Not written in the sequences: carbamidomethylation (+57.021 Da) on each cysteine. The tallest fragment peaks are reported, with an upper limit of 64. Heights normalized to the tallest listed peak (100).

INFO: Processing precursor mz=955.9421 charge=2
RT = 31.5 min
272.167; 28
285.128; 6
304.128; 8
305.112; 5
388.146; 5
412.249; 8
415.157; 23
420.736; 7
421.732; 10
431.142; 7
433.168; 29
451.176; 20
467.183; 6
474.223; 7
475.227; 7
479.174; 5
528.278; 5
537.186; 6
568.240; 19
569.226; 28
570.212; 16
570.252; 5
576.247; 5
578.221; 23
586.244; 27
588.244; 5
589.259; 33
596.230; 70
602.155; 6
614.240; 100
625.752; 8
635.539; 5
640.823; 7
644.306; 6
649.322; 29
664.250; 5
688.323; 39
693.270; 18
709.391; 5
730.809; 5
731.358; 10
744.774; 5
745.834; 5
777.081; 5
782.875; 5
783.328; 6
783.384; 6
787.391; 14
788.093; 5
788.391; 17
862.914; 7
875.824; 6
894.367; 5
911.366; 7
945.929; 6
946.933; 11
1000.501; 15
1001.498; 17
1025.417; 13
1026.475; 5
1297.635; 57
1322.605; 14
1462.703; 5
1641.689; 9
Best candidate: EGYTYPAENVVVDSDPR (0.99)
Modifications: none; Molecular formula: C83H123N21O31; Calculated monoisotopic mass: 1909.8694 Da; Mass error: +0.1 ppm; Matched intensity: 59%; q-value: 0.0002; Neutral mass: 1909.870 Da; Order not shown by the fragments: E1-G2, Y3-T4, P6-E8, S14-D15, P16-R17
Fragment matches: 272.167 = y2, 433.168 = b4-H2O, 451.176 = b4, 474.223 = y4, 586.244 = a5, 589.259 = y5, 596.230 = b5-H2O, 614.240 = b5, 649.322 = y12++, 688.323 = y6, 787.391 = y7, 862.914 = y15++, 911.366 = b8, 946.933 = parent-H2O++, 1000.501 = y9, 1001.498 = y9 isotope, 1025.417 = b9, 1297.635 = y12, 1322.605 = b12

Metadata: Sample species: Mycobacterium phage Bxb1. Sample conditions: material: purified phage particles; extract: SDS lysate, S-trap tryptic digest. Peptides were generated by digestion with trypsin. Spectra were acquired on timsTOF Pro 2.